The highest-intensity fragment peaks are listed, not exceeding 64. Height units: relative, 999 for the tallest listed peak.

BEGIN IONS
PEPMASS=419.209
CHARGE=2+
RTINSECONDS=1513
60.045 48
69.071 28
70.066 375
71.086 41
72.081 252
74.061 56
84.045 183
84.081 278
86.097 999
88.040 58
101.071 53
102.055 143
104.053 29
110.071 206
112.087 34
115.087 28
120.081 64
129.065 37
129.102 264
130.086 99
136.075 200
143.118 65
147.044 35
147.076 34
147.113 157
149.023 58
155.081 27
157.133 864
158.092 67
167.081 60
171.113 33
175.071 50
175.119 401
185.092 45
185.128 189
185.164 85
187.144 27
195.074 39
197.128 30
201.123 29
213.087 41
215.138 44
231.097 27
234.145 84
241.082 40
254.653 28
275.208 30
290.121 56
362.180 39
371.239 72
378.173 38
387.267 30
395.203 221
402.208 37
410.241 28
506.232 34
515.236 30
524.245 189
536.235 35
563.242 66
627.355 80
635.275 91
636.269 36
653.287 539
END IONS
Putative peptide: AIEEGYR (fairly confident, 95%)
Mods: none | Matched intensity: 55% | Cleavages seen: 4 of 6 | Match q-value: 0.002 | Stretches of unproven order: A1-I2, G5-Y6
Peak annotations:
- imm(E-H2O), 84.045
- imm(L/I), 86.097
- imm(E), 102.055
- imm(R-NH3), 112.087
- imm(Y), 136.075
- a2, 157.133
- y1-NH3, 158.092
- y1, 175.119
- b2, 185.128
- y3-NH3, 378.173
- y3, 395.203
- y4-H2O, 506.232
- y4, 524.245
- y5-H2O, 635.275
- y5, 653.287

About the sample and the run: Source species: Mus musculus. Experimental condition: material: whole brain; genotype: wild type (Grb2 fl/fl control). The proteins were cleaved with trypsin. Acquired on Q Exactive Plus with HCD.